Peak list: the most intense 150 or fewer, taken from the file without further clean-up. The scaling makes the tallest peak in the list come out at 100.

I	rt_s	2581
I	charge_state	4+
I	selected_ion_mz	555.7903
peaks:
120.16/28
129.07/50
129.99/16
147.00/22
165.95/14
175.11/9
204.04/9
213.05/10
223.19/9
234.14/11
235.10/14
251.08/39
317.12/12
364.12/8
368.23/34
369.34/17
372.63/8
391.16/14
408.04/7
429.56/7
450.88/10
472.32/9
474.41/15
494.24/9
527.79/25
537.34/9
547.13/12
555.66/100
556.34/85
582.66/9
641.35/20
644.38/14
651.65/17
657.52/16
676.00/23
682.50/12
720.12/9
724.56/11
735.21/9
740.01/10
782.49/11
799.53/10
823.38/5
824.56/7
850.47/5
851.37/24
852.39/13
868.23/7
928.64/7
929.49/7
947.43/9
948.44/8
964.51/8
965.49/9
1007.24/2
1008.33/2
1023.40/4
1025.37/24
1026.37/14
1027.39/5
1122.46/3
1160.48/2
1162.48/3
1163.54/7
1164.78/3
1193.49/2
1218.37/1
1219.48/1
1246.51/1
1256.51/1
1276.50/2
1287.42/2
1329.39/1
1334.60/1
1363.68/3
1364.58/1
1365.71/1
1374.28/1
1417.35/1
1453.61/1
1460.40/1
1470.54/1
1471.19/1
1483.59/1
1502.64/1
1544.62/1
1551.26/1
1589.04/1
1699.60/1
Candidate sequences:
- LHLGTTPHSLSEPDFRDLGK	firm
Modifications: none
Calculated monoisotopic mass: 2219.1335 Da
Mass error: -0.6 ppm
Backbone bonds with an ion: 13 of 19
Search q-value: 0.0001
Order taken from the database: L1-H2, G4-T6, S11-E12, F15-D17
Peaks accounted for:
120.16: immonium F
129.07: y1-H2O
147.00: y1
204.04: y2
223.19: a2
251.08: b2
317.12: y3
364.12: b3
368.23: y6++
429.56: b8++
474.41: y8++
494.24: a5
582.66: y10++
657.52: y18+++
682.50: y12++
720.12: b7
735.21: y6
799.53: y14++
850.47: y7
947.43: y8
1163.54: y10
1276.50: y11
1363.68: y12
1364.58: y12 isotope

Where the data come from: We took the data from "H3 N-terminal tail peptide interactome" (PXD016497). This one is from Xenopus laevis. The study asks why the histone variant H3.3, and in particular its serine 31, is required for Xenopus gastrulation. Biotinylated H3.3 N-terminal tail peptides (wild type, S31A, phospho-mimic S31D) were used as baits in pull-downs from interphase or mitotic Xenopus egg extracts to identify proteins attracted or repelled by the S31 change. Conditions of this sample: material: egg extract; extract: biotinylated H3.3 N-terminal tail peptide pull-down, streptavidin beads. Enzymatic digestion was performed using trypsin. Fragmentation: HCD; instrument: Orbitrap Fusion. MS2 resolution: low (0.5 m/z tolerance).